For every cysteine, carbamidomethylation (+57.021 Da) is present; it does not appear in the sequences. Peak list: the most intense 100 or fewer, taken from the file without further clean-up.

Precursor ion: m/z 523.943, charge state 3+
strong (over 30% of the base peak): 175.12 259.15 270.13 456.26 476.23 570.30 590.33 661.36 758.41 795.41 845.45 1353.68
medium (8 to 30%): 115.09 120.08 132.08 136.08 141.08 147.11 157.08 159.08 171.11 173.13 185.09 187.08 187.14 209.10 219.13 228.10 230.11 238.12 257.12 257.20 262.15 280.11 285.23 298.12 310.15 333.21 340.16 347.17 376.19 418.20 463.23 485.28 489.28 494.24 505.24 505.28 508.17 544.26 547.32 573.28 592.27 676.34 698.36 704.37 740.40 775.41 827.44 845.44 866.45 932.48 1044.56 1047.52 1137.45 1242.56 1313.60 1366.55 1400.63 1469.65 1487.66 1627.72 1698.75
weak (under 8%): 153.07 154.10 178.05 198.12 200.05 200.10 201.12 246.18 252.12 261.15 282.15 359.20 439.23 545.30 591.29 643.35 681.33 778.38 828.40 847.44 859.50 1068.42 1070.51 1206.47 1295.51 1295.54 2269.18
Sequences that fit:
- HATPSPLAPQNPPSR - high
Elemental formula: C68H108N22O21
Backbone bonds with an ion: 12 of 14
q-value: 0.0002
Measured neutral mass: 1568.807 Da
Residues whose order the peaks leave open: H1-A2, P4-S5
Ions assigned:
y1	175.12
b2	209.10
y2	262.15
b3	310.15
internal PQN	340.16
y3	359.20
y4-NH3	439.23
y4	456.26
b5-H2O	476.23
b5	494.24
y5	570.30
b6-H2O	573.28
b6	591.29
y6-NH3	681.33
y6	698.36
b7	704.37
b8	775.41
y7-NH3	778.38
y7	795.41
y8	866.45

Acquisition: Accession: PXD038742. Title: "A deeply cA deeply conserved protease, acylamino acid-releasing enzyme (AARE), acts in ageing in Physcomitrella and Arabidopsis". The study examines the role of acylamino acid-releasing enzymes (AARE), proteases acting on oxidized proteins, in plant ageing in the moss Physcomitrella and in Arabidopsis. Proteomics here covers immunoprecipitations of Citrine-tagged PpAARE isoforms from Physcomitrella protonema to identify the tagged protein and its interaction partners, including other AARE isoforms. Conditions of this sample: organism: Physcomitrella patens. Enzyme: trypsin. The experiment used Q Exactive as its mass spectrometer.